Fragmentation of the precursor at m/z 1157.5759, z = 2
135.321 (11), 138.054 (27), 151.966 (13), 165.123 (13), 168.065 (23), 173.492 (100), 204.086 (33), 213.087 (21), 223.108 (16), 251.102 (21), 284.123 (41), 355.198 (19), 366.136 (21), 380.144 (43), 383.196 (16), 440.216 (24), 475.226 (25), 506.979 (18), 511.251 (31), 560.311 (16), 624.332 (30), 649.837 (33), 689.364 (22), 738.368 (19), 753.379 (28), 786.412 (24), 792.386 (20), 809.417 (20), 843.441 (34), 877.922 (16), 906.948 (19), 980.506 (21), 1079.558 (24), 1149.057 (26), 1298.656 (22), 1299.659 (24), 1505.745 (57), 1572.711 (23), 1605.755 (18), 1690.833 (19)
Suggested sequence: APDVQLNAPDVDVHGPEWNLK (0.99)
PTMs: none; Calculated monoisotopic mass: 2313.1390 Da; Backbone bonds with an ion: 12 of 20; Protein match: AHNAK nucleoprotein (Ahnak, E9Q616); Organism: Mus musculus; Neutral mass: 2313.137 Da; Stretches of unproven order: A1-D3, P9-D12, W18-K21
Labelled peaks: [(213.087, "internal-PD"), (284.123, "b3"), (355.198, "a4"), (383.196, "b4"), (440.216, "internal-PDVQ"), (511.251, "b5"), (560.311, "y4"), (624.332, "b6"), (689.364, "y5"), (738.368, "b7"), (753.379, "y13^2"), (786.412, "y6"), (792.386, "b8-NH3"), (809.417, "b8"), (843.441, "y7"), (877.922, "b17^2"), (980.506, "y8"), (1079.558, "y9"), (1149.057, "prec-NH3^2"), (1505.745, "y13"), (1690.833, "y15")]

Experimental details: Species sampled: Mus musculus. Digestion protease: trypsin. Note that the data were acquired on Orbitrap Fusion Lumos with HCD fragmentation.